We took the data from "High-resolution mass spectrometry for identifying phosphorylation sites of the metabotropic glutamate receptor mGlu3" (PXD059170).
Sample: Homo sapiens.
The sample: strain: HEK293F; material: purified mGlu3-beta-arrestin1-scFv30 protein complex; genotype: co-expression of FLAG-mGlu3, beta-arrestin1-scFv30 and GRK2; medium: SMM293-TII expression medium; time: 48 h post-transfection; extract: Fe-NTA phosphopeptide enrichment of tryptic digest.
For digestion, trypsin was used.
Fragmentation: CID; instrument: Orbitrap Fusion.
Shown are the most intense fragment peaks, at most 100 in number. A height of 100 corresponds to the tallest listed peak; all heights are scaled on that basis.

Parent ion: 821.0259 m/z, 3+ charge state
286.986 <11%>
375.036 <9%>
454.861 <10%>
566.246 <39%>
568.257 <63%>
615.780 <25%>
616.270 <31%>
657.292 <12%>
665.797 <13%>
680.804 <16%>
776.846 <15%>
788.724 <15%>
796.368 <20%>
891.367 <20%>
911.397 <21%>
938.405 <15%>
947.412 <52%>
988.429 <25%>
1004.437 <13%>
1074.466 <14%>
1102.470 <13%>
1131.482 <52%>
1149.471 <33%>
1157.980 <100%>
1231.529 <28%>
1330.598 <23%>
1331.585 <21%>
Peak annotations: b20²⁺ at 1157.98; y5 at 568.26; y10 at 1131.48; b16²⁺ at 947.41; y10²⁺ at 566.25; b20-NH3²⁺ at 1149.47; b10 at 1231.53; b8 at 988.43; y11²⁺ at 615.78; b11 at 1330.60; y8 at 911.40; y7 at 796.37; b16-H2O²⁺ at 938.41; y9 at 1074.47; b11²⁺ at 665.80; b18²⁺ at 1004.44; b9 at 1102.47
Top hit: REDEEESLNEVGYDDIGGC(triox)RK, probability 80%